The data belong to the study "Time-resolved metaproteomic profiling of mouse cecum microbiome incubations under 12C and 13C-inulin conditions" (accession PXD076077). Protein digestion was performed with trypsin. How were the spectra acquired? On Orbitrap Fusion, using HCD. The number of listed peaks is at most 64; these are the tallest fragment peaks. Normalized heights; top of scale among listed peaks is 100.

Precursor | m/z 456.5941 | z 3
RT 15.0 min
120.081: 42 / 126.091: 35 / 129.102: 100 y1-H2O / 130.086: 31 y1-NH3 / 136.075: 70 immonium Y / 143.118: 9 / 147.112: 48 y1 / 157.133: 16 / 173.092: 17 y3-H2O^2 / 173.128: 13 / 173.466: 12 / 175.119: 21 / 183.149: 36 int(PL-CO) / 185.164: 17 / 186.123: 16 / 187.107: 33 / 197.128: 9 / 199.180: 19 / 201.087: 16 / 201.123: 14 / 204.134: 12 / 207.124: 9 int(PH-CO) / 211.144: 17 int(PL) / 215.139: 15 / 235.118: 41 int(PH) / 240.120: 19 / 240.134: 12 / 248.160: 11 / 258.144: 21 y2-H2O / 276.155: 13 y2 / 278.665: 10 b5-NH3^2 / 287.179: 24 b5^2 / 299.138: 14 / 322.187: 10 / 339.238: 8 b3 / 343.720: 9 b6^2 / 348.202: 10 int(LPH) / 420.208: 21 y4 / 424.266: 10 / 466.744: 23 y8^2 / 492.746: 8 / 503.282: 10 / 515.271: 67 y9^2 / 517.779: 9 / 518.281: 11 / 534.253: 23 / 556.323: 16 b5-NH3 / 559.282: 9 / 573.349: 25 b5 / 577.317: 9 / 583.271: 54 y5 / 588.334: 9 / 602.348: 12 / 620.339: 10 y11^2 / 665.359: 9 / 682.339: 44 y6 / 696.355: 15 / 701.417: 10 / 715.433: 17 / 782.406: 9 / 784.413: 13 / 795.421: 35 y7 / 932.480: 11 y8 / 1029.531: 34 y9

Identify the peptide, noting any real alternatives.
1. KPLPHLVYGSEK | confident, 99%

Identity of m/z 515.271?
Assignment for m/z 515.271: y9^2, i.e. the last 9 residues (PHLVYGSEK), charge 2+.